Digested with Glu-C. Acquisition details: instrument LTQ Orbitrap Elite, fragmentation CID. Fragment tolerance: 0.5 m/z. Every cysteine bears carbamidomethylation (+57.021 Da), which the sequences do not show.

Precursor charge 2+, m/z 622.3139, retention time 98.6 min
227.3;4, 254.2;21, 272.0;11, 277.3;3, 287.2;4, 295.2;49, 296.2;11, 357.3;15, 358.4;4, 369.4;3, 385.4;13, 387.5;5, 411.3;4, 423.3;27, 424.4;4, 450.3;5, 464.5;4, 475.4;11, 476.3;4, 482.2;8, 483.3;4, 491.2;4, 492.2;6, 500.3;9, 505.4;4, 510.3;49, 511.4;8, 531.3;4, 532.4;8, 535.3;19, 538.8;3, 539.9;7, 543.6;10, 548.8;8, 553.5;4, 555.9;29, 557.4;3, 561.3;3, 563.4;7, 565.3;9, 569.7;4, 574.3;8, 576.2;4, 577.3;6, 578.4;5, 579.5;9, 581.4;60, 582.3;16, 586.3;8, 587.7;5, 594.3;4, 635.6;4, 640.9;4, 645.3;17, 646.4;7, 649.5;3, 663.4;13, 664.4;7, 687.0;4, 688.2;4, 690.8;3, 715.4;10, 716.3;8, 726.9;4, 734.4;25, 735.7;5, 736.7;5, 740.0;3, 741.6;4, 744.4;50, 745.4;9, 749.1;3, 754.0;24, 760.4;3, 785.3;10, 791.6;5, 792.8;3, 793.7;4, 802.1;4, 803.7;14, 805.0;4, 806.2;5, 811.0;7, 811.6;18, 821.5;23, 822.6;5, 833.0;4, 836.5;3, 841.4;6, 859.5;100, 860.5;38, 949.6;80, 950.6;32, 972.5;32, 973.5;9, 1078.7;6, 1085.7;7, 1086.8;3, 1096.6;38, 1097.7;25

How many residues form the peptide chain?
11 amino acid residues.

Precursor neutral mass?
1242.613 Da = 2 × (m/z − 1.00728).

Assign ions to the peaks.
y7+ 859.5
b9+ 949.6
y5+ 581.4
y6+ 744.4
y2+ 295.2
y4+ 510.3
b10+ 1096.6
y7+ iso1 860.5
b9+ iso1 950.6
y8+ 972.5
y3+ 423.3
b7+ 734.4
b10+ iso1 1097.7
b8+ 821.5
b3-H2O+ 254.2
b6-H2O+ 645.3
y5+ iso1 582.3
a4+ 357.3
b4+ 385.4
b6+ 663.4
b9++ 475.4
y9++ 543.6
b5+ 500.3
y8+ iso1 973.5
y6+ iso1 745.4
y4+ iso1 511.4
b5-H2O+ 482.2
y5-H2O+ 563.4
b6-H2O+ iso1 646.4
y9+ 1085.7
y7-H2O+ 841.4
b10-H2O+ 1078.7
b8+ iso1 822.6
y3+ iso1 424.4
y9+ iso1 1086.8
y2-H2O+ 277.3

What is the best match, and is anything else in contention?
ASLIDYASKFE 0.99

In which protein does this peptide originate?
Histidinol dehydrogenase (his2, Q9P777), residues 52 to 62.

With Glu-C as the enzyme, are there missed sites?
None present.